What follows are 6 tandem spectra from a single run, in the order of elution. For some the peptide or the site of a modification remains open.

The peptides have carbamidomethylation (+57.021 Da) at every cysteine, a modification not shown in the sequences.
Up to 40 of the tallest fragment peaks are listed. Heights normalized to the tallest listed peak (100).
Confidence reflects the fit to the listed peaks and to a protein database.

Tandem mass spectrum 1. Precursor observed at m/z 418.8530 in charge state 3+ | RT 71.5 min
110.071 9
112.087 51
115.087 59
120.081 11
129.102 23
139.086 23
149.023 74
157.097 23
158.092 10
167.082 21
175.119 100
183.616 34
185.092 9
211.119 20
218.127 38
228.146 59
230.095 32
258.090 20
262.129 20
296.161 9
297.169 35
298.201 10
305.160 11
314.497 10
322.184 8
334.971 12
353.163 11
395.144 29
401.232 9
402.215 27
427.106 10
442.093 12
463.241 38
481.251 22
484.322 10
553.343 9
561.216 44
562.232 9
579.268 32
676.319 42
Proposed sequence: ARS[Phospho]PSPCPFR - very high, 98%
Molecular formula: C50H80N17O17PS | Precursor mass error: -0.4 ppm | Source protein: Inositol-trisphosphate 3-kinase B (ITPKB, P27987) | Location: 172-181
Explained peaks: y1 +R (175.12) | y2 +F (322.18) | y4 +CP (579.27) | y5 +P (676.32) | b2 +AR (228.15) | b3 +S[Phospho] (395.14) | y1-NH3 (158.09) | y2-NH3 (305.16) | y3-H2O (401.23) | y3-NH3 (402.22) | b2-NH3 (211.12) | b3-H3PO4 (297.17) | b5-H3PO4 (481.25) | b5-H2O (561.22) | internal-PS-CO (157.10) | internal-PS-H2O (167.08) | internal-PS (185.09) | internal-PC-CO (230.10) | internal-PC (258.09) | immonium R-NH3 (112.09) | immonium F (120.08)

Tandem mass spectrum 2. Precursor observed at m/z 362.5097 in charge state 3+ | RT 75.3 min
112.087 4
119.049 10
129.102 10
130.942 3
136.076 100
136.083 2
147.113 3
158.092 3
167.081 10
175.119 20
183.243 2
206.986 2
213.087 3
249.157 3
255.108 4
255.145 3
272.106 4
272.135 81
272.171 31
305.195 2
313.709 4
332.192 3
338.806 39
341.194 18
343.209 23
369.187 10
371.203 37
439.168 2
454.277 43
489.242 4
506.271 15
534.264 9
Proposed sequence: RDVYLS[Phospho]PR - very high, 99%
Molecular formula: C44H73N14O16P | Precursor mass error: +0.6 ppm
Explained peaks: y1 +R (175.12) | y2 +P (272.17) | y3 +S[Phospho] (439.17) | b2 +RD (272.14) | b3 +V (371.20) | b4 +Y (534.26) | y1-NH3 (158.09) | y2-NH3 (255.15) | y3-H3PO4 (341.19) | y4-H3PO4 (454.28) | b2-NH3 (255.11) | a3 (343.21) | a4 (506.27) | immonium R-NH3 (112.09) | immonium Y (136.08)

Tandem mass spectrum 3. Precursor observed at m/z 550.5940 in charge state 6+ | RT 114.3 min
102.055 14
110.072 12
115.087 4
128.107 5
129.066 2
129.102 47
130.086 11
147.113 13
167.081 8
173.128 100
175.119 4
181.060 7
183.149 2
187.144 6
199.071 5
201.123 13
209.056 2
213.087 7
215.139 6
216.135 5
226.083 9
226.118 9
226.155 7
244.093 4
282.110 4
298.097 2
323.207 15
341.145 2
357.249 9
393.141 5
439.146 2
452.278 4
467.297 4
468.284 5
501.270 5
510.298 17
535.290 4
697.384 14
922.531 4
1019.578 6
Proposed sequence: SLENETLNKEEDCHS[Phospho]PTSKPPKPDQPLK - low, 40%; alternatively SLENETLNKEEDCHSPTS[Phospho]KPPKPDQPLK - very low, 10%
These differ only in where the modification sits.
Explained peaks under the best match: y1 +K (147.11) | y3 +PL (357.25) | y6 +PDQ (697.38) | y8 +PK (922.53) | y9 +P (1019.58) | y9(2+) (510.30) | b2 +SL (201.12) | y1-H2O (129.10) | y1-NH3 (130.09) | y4-H2O (467.30) | y4-NH3 (468.28) | a2 (173.13) | internal-TL-CO (187.14) | internal-PD (213.09) | internal-TL (215.14) | internal-SK (216.14) | internal-EN-H2O (226.08) | internal-QP (226.12) | internal-KP (226.16) | internal-EN (244.09) | internal-CH (298.10) | internal-KPP (323.21) | internal-PDQ (341.15) | internal-PPKPD (535.29) | immonium E (102.06) | immonium H (110.07)

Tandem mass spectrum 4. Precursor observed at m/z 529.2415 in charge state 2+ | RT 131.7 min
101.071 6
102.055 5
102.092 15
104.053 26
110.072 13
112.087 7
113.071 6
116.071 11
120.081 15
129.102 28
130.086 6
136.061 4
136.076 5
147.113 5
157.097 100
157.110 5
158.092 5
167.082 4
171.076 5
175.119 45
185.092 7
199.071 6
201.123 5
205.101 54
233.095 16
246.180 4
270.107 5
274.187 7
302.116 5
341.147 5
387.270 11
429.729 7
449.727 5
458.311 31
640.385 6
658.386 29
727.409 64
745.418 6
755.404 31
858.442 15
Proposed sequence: TMS[Phospho]EAALVR - very high, 99%
Molecular formula: C40H73N12O17PS | Precursor mass error: +0.9 ppm | Source protein: Ras association domain-containing protein 6 (RASSF6, Q6ZTQ3) | Location: 185-193
Explained peaks: y1 +R (175.12) | y2 +V (274.19) | y3 +L (387.27) | y4 +A (458.31) | y6 +EA (658.39) | b2 +TM (233.10) | y1-H2O (157.11) | y1-NH3 (158.09) | y6-H2O (640.39) | y7-H3PO4 (727.41) | y8-H3PO4 (858.44) | y8-H3PO4(2+) (429.73) | b3-H3PO4 (302.12) | a2 (205.10) | immonium E (102.06) | immonium M (104.05) | immonium R-NH3 (112.09)

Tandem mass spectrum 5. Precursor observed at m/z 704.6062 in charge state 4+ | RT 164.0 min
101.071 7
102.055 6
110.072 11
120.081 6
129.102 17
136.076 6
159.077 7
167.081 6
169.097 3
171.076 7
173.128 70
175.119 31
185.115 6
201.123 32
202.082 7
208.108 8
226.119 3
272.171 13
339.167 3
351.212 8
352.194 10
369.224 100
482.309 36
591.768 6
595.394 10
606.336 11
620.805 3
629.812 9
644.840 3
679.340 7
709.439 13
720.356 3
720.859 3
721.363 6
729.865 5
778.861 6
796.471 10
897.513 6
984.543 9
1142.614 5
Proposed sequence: TVSS[Phospho]PPTSPRPGSAATVSASTSNIIPPR - low, 45%; alternatively TVSSPPTS[Phospho]PRPGSAATVSASTSNIIPPR - very low, 15%; alternatively TVS[Phospho]SPPTSPRPGSAATVSASTSNIIPPR - very low, 15%; alternatively TVSSPPTSPRPGS[Phospho]AATVSASTSNIIPPR - very low, 5%
These differ only in where the modification sits.
Explained peaks under the best match: y1 +R (175.12) | y2 +P (272.17) | y3 +P (369.22) | y3(2+) (185.12) | y4 +I (482.31) | y5 +I (595.39) | y6 +N (709.44) | y7 +S (796.47) | y8 +T (897.51) | y9 +S (984.54) | y11 +SA (1142.61) | y27(4+) (679.34) | b2 +TV (201.12) | y3-H2O (351.21) | y3-NH3 (352.19) | b16-H2O(2+) (778.86) | a2 (173.13) | internal-SA (159.08) | internal-SN (202.08)

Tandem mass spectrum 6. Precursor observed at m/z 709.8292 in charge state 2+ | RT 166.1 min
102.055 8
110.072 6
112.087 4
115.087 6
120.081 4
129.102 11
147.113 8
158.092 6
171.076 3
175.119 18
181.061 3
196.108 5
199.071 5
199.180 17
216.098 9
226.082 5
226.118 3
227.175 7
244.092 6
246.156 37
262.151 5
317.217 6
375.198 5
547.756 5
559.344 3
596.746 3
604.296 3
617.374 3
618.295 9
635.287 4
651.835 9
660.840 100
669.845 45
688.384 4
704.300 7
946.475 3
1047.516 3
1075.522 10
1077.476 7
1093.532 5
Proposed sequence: LLSFRS[Phospho]MEEAR - very high, 98%
Molecular formula: C57H96N17O21PS | Precursor mass error: +0.9 ppm | Source protein: Zinc finger ZZ-type and EF-hand domain-containing protein 1 (ZZEF1, O43149) | Location: 1535-1545
Explained peaks: y1 +R (175.12) | y2 +A (246.16) | y3 +E (375.20) | y5 +ME (635.29) | y9(2+) (596.75) | b2 +LL (227.18) | b5 +SFR (617.37) | y1-NH3 (158.09) | y6-H3PO4 (704.30) | y9-H3PO4(2+) (547.76) | y10-H3PO4(2+) (604.30) | b8-H3PO4 (946.48) | b9-H3PO4 (1075.52) | a2 (199.18) | prec-H3PO4(2+) (660.84) | immonium E (102.06) | immonium R-NH3 (112.09) | immonium F (120.08)

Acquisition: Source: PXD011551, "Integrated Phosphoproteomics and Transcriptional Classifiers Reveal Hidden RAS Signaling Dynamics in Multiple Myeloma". The sample is from Homo sapiens. Phosphoproteomics of human multiple myeloma cell lines to study RAS-related signaling. Here two lines, MM.1S and AMO-1, are profiled in three biological replicates each, label-free. Cells lysed in guanidine HCl, trypsin digested, desalted on C18, phosphopeptides enriched by Fe3+-IMAC; nanoLC 3.5 h gradient on C18, Q Exactive Plus, data-dependent HCD, label-free. Experimental condition: health: multiple myeloma; strain: MM.1S; extract: phosphopeptide enrichment (Fe3+-IMAC). enzyme=trypsin. Mass spectrometer: Q Exactive Plus. Fragmentation method: HCD.